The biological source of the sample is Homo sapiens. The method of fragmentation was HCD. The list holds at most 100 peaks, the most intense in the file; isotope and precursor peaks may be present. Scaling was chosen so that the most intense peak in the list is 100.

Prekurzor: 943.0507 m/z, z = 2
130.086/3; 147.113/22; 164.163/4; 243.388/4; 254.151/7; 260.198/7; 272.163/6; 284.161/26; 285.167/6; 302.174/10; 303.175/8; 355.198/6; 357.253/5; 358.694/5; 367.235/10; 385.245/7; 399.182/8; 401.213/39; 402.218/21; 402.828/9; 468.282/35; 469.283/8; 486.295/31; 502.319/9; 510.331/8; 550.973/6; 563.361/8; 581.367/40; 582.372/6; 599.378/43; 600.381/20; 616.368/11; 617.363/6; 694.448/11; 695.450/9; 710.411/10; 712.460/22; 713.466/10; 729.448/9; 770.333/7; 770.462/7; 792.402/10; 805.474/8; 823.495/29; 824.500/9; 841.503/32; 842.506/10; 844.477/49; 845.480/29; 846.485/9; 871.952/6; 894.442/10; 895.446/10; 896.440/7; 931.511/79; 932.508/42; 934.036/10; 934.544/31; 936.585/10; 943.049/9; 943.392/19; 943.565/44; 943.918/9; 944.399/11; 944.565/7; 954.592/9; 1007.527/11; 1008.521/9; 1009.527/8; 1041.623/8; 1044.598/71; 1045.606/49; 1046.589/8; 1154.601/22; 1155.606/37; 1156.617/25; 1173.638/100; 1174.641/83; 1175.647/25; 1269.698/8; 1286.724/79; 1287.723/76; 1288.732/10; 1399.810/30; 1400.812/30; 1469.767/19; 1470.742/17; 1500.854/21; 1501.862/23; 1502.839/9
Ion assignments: y10 = 1173.638; y10 isotope = 1174.641; y8 = 931.511; y11 = 1286.724; y11 isotope = 1287.723; y9 = 1044.598; y9 isotope = 1045.606; y7 = 844.477; b6 = 599.378; y8 isotope = 932.508; b6-H2O = 581.367; b5-H2O = 468.282; b8 = 841.503; p-NH3++ = 934.544; b5 = 486.295; y12 = 1399.810; y12 isotope = 1400.812; b8-H2O = 823.495; y7 isotope = 845.480; y10 2nd isotope = 1175.647; y13 isotope = 1501.862; b7 = 712.460; y1 = 147.113; y13 = 1500.854; b6 isotope = 600.381; y5 = 616.368; b7-H2O = 694.448; b4-H2O = 367.235; p-H2O++ = 934.036; b9-H2O = 936.585; y11 2nd isotope = 1288.732; b7 isotope = 713.466; b8 isotope = 842.506; p++ = 943.049; y4 = 502.319; b7-H2O isotope = 695.450; y6 = 729.448; b9 = 954.592; b8-H2O isotope = 824.500; y7 2nd isotope = 846.485; b5-H2O isotope = 469.283; b10 = 1041.623; y11-NH3 = 1269.698; y2 = 260.198; b4 = 385.245; b3-H2O = 254.151; b6-H2O isotope = 582.372; b3 = 272.163; a4 = 357.253; y1-NH3 = 130.086
Candidate sequences:
  IASLTLLEISDLNELLK, 99%
Modifications: none
Chemical formula: C85H149N19O28
Theoretical neutral mass: 1884.0819 Da
Precursor error: +2.6 ppm
Cleavages seen: 13 of 16
Residues whose order the peaks leave open: I1-S3, E14-L15